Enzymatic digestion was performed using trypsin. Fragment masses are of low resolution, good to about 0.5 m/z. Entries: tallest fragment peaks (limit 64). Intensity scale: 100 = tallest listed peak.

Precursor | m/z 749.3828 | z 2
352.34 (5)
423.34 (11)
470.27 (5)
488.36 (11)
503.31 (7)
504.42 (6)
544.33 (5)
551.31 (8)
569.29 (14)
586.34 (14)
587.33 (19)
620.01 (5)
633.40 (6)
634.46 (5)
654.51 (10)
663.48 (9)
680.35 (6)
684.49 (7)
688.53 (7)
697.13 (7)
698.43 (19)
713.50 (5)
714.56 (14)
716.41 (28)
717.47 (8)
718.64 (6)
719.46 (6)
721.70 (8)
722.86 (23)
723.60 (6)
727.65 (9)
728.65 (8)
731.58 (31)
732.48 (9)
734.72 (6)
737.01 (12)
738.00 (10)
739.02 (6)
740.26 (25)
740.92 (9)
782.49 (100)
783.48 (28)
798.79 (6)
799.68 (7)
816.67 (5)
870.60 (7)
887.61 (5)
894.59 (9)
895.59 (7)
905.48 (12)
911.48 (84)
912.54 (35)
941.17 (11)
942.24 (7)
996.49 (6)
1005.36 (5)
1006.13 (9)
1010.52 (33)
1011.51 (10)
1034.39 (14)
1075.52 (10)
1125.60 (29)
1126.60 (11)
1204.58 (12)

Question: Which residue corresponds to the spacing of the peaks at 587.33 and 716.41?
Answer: A difference of 129.08 is observed; it matches glutamate (E), residue mass 129.04.

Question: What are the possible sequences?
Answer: ATSLDVEPVYTFR
Probability: 99%

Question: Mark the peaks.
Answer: [(423.34, "y3"), (586.34, "y4"), (782.49, "y6"), (911.48, "y7"), (1010.52, "y8"), (1125.60, "y9"), (620.01, "y10++"), (663.48, "y11++"), (488.36, "b5"), (587.33, "b6"), (716.41, "b7"), (1075.52, "b10"), (654.51, "y11-H2O++"), (470.27, "b5-H2O"), (698.43, "b7-H2O"), (569.29, "y4-NH3 or b6-H2O"), (740.26, "parent-H2O++"), (717.47, "b7 M+1"), (783.48, "y6 M+1"), (1011.51, "y8 M+1"), (1126.60, "y9 M+1")]

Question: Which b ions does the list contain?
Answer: b5, b6, b7 and b10.

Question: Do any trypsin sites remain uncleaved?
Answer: Missed sites: 0.

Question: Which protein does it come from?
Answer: Striatin N-terminal domain-containing protein (A0A8W8IDX7), residues 520 to 532; the same sequence is also encoded elsewhere (other genes: 4).